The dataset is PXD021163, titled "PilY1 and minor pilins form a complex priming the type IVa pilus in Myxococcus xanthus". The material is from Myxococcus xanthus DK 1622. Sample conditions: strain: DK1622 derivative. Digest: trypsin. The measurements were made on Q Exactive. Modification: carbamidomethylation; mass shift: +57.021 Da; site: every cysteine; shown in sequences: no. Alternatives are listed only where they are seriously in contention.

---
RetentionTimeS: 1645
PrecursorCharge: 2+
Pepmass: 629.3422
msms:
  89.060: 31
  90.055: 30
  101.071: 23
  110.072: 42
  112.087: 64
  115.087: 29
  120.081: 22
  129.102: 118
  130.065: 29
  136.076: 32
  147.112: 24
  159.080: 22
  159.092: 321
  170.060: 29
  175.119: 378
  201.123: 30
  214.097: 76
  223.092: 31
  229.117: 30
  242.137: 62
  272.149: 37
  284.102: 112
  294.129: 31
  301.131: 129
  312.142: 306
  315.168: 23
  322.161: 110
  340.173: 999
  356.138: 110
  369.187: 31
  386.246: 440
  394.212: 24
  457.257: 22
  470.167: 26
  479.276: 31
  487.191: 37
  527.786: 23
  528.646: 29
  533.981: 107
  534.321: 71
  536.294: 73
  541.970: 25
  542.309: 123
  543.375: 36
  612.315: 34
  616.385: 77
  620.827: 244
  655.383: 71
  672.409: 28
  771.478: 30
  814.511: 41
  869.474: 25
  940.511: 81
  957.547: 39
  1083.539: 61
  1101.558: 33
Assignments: 112.087 is R-NH3 immonium | 159.092 is W immonium | 175.119 is y1 | 201.123 is int(VE-CO) | 229.117 is int(VE) | 284.102 is b2-NH3 | 301.131 is b2 | 386.246 is y6^2 | 470.167 is b4-NH3 | 479.276 is y8^2 | 487.191 is b4 | 527.786 is y9-NH3^2 | 536.294 is y9^2 | 543.375 is y4 | 620.827 is parent-NH3^2 | 655.383 is y5-NH3 | 672.409 is y5 | 771.478 is y6 | 869.474 is y7-NH3 | 940.511 is y8-NH3 | 957.547 is y8 | 1083.539 is b9
Top candidate: WNADVEVIRR (confidence 0.90)
Elemental formula: C55H88N18O16 | Theoretical neutral mass: 1256.6626 Da | Error: +5.8 ppm | Backbone bonds with an ion: 6 of 9 | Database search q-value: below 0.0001 | Protein: SGNH/GDSL hydrolase family protein (MXAN_0133, Q1DG08) | Location: 84-93 | Protein's organism: Myxococcus xanthus | Observed mass: 1256.670 Da | Residues the ladder does not order: A3-D4, V7-R9